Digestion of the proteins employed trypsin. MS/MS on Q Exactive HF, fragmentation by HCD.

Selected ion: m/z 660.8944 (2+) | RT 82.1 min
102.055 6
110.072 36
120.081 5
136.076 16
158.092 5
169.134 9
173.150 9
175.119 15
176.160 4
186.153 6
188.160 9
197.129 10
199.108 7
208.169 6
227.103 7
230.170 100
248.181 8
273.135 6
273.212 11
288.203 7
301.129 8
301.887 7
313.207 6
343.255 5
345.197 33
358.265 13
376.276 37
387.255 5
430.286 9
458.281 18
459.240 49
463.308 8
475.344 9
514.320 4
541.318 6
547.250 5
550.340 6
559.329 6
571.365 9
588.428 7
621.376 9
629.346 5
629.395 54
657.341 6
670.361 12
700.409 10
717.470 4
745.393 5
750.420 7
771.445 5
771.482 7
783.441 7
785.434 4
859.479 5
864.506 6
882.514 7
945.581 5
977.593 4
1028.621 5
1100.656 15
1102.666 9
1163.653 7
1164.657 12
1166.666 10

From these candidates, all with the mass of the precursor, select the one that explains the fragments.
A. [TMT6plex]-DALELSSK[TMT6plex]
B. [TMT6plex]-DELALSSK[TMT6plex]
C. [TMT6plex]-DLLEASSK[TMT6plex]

Final answer: C, [TMT6plex]-DLLEASSK[TMT6plex]. Ion types: b and y; matched: 5 for A, 5 for B and 10 for C.

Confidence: high, 99%
Interpreted peaks: 102.055 (E immonium), 230.170 (whole tag), 345.197 (b1), 358.265 (y1-18), 376.276 (y1), 430.286 (a2), 458.281 (b2), 463.308 (y2), 550.340 (y3), 571.365 (b3), 621.376 (y4), 700.409 (b4), 750.420 (y5), 771.445 (b5)